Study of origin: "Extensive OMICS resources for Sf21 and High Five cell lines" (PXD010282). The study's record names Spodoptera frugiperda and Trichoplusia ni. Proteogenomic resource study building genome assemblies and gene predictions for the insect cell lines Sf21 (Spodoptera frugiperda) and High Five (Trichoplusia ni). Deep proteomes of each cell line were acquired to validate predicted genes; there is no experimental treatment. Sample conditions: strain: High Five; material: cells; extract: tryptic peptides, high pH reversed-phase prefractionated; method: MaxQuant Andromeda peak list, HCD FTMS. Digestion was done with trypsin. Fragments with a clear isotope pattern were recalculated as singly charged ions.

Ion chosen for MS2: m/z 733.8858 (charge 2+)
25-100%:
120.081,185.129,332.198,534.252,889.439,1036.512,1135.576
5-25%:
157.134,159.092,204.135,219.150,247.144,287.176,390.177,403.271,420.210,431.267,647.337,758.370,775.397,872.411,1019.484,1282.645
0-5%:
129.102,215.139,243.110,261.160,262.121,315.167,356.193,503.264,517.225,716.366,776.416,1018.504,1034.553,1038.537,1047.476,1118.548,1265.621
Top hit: ALFVFNQLNSEGK (0.99)
Precursor mass error: +0.4 ppm; Share of listed intensity explained: 92%; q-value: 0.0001; Protein's organism: Trichoplusia ni
Labelled peaks: 120.081 [immonium F]; 129.102 [y1-18]; 157.134 [a2]; 185.129 [b2]; 204.135 [y2]; 219.150 [FV-28 internal]; 243.110 [NQ internal]; 247.144 [FV internal]; 261.160 [LF internal]; 262.121 [FN internal]; 315.167 [y3-18]; 332.198 [b3]; 356.193 [NQL internal]; 390.177 [FNQ internal]; 403.271 [a4]; 420.210 [y4]; 431.267 [b4]; 503.264 [FNQL internal]; 517.225 [y5-17]; 534.252 [y5]; 647.337 [y6]; 758.370 [y7-17]; 775.397 [y7]; 872.411 [y8-17]; 889.439 [y8]; 1018.504 [y9-18]; 1019.484 [y9-17]; 1036.512 [y9]; 1118.548 [y10-17]; 1135.576 [y10]; 1265.621 [y11-17]; 1282.645 [y11]